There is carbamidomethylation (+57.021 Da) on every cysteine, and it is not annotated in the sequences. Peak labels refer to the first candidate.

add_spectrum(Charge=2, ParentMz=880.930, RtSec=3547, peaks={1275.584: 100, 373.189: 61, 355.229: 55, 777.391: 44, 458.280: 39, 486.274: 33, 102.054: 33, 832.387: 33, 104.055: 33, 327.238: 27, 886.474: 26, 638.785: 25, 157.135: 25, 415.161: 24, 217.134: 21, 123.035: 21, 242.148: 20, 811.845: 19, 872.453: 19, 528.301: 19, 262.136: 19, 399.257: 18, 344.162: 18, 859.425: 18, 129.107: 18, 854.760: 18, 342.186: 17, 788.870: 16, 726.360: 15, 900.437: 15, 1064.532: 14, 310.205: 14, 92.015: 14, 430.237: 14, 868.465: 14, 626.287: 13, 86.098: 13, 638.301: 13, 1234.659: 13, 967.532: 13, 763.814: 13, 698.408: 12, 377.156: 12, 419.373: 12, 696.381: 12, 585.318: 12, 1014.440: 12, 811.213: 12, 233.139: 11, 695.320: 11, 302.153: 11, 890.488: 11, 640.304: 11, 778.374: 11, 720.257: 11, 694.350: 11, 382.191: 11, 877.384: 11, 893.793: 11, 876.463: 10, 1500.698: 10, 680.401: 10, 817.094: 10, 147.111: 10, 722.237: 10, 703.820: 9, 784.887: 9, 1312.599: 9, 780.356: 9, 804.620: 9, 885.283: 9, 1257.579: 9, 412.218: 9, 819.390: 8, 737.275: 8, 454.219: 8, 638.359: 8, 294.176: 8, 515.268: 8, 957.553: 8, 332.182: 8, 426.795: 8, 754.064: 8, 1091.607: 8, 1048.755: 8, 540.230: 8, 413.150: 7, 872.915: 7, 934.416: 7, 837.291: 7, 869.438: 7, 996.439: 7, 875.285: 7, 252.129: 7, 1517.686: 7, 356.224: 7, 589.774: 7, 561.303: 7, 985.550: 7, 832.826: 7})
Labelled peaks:
mz,ion
147.11,y1 +K
262.14,y2 +D
819.39,y7
934.42,y8 +D
589.77,y10(2+) +MI
1275.58,y11 +P
638.30,y11(2+)
703.82,y12(2+) +M
788.87,y14(2+) +GL
242.15,b3 +AIG
355.23,b4 +L
486.27,b5 +M
1257.58,y11-H2O
780.36,y14-NH3(2+)
157.14,a2
327.24,a4
458.28,a5
302.15,int. GLM
342.19,int. LMP
86.10,imm(L/I)
102.05,imm(E)
104.06,imm(M)
Match: AIGLMPMIDQGEKDDK
Chance of being right: 0.50
Close rivals: AIGLMPMLDQGEKDDK, 0.50
Mass alone cannot separate the I and L versions.
Neutral mass: 1759.845 Da
Probable co-eluting peptide: LLEATGISTVPGSGFGQK, charge 2, m/z 881.46; its peaks: b5 528.30, b7 698.41, y8 777.39, b10 985.55, y11 1064.53

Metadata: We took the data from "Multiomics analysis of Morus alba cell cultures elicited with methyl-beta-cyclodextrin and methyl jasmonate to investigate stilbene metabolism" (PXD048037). Source species: Morus alba. Sample conditions: material: suspension culture cells; extract: total protein, phenol extraction, tryptic digest. Peptides were generated by digestion with trypsin. Instrument: 6550 iFunnel Q-TOF LC/MS; fragmentation: CID.